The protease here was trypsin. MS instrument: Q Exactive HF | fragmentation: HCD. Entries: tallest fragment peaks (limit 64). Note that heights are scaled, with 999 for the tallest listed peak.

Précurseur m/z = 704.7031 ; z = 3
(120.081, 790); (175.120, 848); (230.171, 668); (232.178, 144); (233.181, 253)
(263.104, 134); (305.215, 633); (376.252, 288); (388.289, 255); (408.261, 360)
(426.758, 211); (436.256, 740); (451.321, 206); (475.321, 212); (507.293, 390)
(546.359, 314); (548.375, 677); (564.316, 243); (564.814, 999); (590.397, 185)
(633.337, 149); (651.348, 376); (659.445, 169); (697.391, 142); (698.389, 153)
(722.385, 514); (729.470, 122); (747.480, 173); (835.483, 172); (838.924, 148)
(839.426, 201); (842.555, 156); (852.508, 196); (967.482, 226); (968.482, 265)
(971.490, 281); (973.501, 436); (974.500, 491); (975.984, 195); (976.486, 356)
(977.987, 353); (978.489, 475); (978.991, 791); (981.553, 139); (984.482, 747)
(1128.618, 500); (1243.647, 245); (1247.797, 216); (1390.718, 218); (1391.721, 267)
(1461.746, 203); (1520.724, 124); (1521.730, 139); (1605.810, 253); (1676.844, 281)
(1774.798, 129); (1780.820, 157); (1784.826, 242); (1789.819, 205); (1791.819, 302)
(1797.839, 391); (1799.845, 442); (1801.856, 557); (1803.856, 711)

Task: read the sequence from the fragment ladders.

The precursor ion (m/z 704.7031, charge 3+) has a neutral mass of 2111.087 Da.

For the y series, read from the C-terminus and start from water plus a proton (19.018):
y1 175.120: +156.102 = R
y? 852.508: +677.388 = a stretch that the mass alone does not identify
y? 981.553: +129.045 = E
y? 1128.618: +147.065 = F
y? 1243.647: +115.029 = D
y? 1390.718: +147.071 = F
y? 1461.746: +71.028 = A
y? 1605.810: +144.064 = a gap that may be G + S (this step gives no order)
y? 1676.844: +71.034 = A
Between the last y ion and the whole peptide (MH+): 435.25 = M with the terminal +304.21

Beginning at a proton (1.007), read the b ions from the N-terminus:
b1 436.256: +435.249 = M with the terminal +304.21
b2 507.293: +71.037 = A
b3 564.316: +57.023 = G
b4 651.348: +87.032 = S
b5 722.385: +71.037 = A
b7 984.482: +262.097 = a gap that may be D + F, or M + M (this step gives no order)

Reading, N- to C-terminus: [TMTpro]-MAGSAFDFE[677.388]R (unresolved stretches are given as masses).

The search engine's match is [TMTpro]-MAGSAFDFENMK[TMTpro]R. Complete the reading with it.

677.388 Da is NMK[TMTpro], whose residues add up to 677.386.
Total: 2111.079 Da calculated, 2111.087 Da from the precursor.

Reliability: high
Peak identities: 120.08 -> immonium F | 175.12 -> y1 | 263.10 -> FD internal | 305.22 -> intact tag | 408.26 -> a1 | 426.76 -> y4²⁺ | 436.26 -> b1 | 507.29 -> b2 | 564.32 -> b3 | 564.81 -> y6²⁺ | 590.40 -> y2-NH3 | 633.34 -> b4-H2O | 651.35 -> b4 | 722.39 -> b5 | 835.48 -> y4-NH3 | 838.92 -> y12²⁺ | 839.43 -> y12²⁺+i | 852.51 -> y4 | 981.55 -> y5 | 984.48 -> b7 | 1128.62 -> y6 | 1243.65 -> y7 | 1390.72 -> y8 | 1391.72 -> y8+i | 1461.75 -> y9 | 1605.81 -> y11 | 1676.84 -> y12